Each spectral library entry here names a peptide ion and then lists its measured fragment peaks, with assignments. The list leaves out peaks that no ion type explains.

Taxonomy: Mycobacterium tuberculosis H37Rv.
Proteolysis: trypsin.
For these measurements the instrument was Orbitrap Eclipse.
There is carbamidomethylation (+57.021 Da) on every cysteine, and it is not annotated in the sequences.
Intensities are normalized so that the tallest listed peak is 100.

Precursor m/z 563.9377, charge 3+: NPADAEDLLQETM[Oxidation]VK
productMz=147.11; int=25; ion=y1
productMz=367.18; int=38; ion=y6-H2O++
productMz=398.17; int=26; ion=b4
productMz=494.27; int=38; ion=y4
productMz=559.31; int=20; ion=y5-CH4SO
productMz=623.31; int=47; ion=y5
productMz=687.37; int=29; ion=y6-CH4SO
productMz=713.28; int=100; ion=b7
productMz=734.34; int=59; ion=y6-NH3
productMz=751.37; int=83; ion=y6
productMz=826.36; int=53; ion=b8
Certainty: 99%